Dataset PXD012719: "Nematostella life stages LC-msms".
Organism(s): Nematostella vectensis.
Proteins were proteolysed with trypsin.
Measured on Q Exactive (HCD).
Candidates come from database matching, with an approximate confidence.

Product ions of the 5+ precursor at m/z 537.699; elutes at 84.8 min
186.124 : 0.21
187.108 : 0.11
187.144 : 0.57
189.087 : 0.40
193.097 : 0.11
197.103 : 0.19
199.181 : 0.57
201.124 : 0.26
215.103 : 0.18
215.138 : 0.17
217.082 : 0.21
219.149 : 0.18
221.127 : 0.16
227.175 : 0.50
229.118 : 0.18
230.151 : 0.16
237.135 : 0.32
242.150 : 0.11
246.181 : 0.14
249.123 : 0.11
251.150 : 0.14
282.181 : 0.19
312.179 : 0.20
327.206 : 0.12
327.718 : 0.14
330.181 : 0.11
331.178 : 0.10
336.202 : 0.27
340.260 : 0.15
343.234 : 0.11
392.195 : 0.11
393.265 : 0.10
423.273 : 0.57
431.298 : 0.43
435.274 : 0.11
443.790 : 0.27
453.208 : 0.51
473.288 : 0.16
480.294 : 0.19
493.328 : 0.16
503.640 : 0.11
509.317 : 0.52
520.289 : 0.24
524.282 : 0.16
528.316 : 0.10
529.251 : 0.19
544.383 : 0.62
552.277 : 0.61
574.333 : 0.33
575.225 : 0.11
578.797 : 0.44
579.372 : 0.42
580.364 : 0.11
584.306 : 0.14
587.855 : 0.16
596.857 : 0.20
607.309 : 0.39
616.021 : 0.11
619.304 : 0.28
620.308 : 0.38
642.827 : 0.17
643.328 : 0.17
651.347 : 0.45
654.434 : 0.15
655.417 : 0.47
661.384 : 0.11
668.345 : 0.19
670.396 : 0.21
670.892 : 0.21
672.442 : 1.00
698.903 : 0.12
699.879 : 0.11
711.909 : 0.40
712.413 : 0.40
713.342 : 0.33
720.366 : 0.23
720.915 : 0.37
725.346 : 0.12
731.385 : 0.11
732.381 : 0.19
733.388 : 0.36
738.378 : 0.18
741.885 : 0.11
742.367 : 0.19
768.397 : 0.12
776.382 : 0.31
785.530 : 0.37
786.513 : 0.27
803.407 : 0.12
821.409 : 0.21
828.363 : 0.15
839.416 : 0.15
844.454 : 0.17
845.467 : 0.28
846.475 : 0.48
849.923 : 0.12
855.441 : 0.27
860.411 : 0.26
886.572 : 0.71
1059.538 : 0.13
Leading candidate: SEVHVVSTPTKDAAEFVTIQLK[Carboxymethyl]VK (very low, 35%)
Neutral mass: 2683.459 Da
Interpreted peaks: 189.087 is a2, 217.082 is b2, 246.181 is y2, 435.274 is y7-H2O++, 453.208 is b4, 520.289 is y23^5, 524.282 is a5, 552.277 is b5, 616.021 is y16+++, 651.347 is b6, 720.366 is b7-H2O, 738.378 is b7, 776.382 is b15++, 786.513 is y6, 821.409 is b8-H2O, 839.416 is b8, 849.923 is b16++